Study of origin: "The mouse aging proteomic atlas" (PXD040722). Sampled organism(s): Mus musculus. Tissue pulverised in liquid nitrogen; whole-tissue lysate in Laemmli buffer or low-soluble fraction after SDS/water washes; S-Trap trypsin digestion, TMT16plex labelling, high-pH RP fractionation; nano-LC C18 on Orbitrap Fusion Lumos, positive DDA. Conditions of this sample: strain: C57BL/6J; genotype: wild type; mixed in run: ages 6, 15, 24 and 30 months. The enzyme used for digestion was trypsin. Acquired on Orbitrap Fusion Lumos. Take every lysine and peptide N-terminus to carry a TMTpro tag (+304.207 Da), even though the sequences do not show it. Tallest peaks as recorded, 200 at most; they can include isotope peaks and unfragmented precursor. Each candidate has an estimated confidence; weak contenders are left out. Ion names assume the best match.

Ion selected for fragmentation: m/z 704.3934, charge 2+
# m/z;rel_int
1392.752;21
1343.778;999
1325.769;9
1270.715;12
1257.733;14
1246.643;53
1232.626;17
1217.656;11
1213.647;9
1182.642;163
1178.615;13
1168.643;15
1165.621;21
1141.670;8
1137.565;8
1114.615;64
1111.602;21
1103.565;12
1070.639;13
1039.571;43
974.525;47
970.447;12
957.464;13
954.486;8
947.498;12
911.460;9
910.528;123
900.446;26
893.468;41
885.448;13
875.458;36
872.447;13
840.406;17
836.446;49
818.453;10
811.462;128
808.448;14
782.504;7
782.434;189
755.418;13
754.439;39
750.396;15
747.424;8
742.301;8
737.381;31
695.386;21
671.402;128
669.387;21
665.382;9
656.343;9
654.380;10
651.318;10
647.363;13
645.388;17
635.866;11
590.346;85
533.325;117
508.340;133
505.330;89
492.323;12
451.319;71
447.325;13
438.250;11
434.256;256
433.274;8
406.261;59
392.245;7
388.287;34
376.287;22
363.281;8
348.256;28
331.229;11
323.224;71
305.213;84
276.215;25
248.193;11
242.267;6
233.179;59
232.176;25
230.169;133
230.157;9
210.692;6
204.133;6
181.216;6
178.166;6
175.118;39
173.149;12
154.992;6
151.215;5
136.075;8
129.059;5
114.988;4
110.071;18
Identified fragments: 451.319: y1 +K; 508.340: y2 +G; 671.402: y3 +Y; 875.458: y5 +GM[Oxidation]; 974.525: y6 +V; 434.256: b1 +E; 533.325: b2 +V; 590.346: b3 +G; 737.381: b4 +M[Oxidation]; 900.446: b5 +Y; 957.464: b6 +G; 654.380: y3-NH3; 754.439: y4-CH4SO; 811.462: y5-CH4SO; 910.528: y6-CH4SO; 836.446: b5-CH4SO; 893.468: b6-CH4SO; 406.261: a1; 505.330: a2; 872.447: a5; 695.386: precursor-H2O²⁺; 136.075: immonium Y; 305.213: whole tag
Assignment: EVGM[Oxidation]YGK
Confidence: secure, 99%
Also possible: n/a
Modifications: oxidation on M4; Elemental formula: C50[13C]14H104N10[15N]4O18S; Theoretical neutral mass: 1406.7725 Da; Cleavages seen: 6 of 6; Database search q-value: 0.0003; Protein match: DNA damage-binding protein 1 (Ddb1, Q3U1J4)